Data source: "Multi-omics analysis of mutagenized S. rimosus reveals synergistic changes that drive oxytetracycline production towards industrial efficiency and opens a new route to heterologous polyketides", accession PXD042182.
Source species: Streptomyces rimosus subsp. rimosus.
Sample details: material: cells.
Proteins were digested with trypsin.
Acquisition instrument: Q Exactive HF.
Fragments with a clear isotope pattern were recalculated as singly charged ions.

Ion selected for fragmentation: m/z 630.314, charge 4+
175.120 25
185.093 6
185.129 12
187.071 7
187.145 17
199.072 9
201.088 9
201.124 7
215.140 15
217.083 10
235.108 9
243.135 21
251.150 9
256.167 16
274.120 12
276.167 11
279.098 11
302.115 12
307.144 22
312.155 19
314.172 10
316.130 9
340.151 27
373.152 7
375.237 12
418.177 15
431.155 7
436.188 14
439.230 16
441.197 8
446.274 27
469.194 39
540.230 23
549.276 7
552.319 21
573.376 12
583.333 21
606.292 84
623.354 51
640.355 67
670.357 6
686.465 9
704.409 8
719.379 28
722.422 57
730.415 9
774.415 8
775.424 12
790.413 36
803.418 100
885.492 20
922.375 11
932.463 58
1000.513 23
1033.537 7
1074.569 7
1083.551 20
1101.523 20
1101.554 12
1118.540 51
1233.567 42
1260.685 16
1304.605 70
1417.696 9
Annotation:
| m/z | ion |
|---|---|
| 175.120 | y1 +R |
| 276.167 | y2 +T |
| 375.237 | y3 +V |
| 446.274 | y4 +A |
| 583.333 | y5 +H |
| 640.355 | y6 +G |
| 803.418 | y7 +Y |
| 932.463 | y8 +E |
| 1118.540 | y9 +W |
| 1233.567 | y10 +D |
| 1304.605 | y11 +A |
| 1417.696 | y12 +L |
| 439.230 | b4 |
| 552.319 | b5 +L |
| 623.354 | b6 +A |
| 722.422 | b7 +V |
| 885.492 | b8 +Y |
| 1000.513 | b9 +D |
| 1101.554 | b10 +T |
| 1101.523 | y9-NH3 |
| 185.093 | b2-H2O |
| 704.409 | b7-H2O |
| 1083.551 | b10-H2O |
| 185.129 | internal LA |
| 187.071 | internal AD |
| 187.145 | internal TL-CO |
| 199.072 | internal DT-H2O |
| 201.124 | internal TV |
| 215.140 | internal TL |
| 217.083 | internal DT |
| 251.150 | internal HL |
| 274.120 | internal DW-CO |
| 279.098 | internal YD |
| 302.115 | internal DW |
| 316.130 | internal WE |
| 373.152 | internal ADW |
| 431.155 | internal DWE |
Best candidate: TTVHLAVYDTLADWEYGHAVTR
Match confidence: 0.99
Backbone bonds with an ion: 18 of 21
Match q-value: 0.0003
Taxon: Streptomyces rimosus
Precursor neutral mass: 2517.227 Da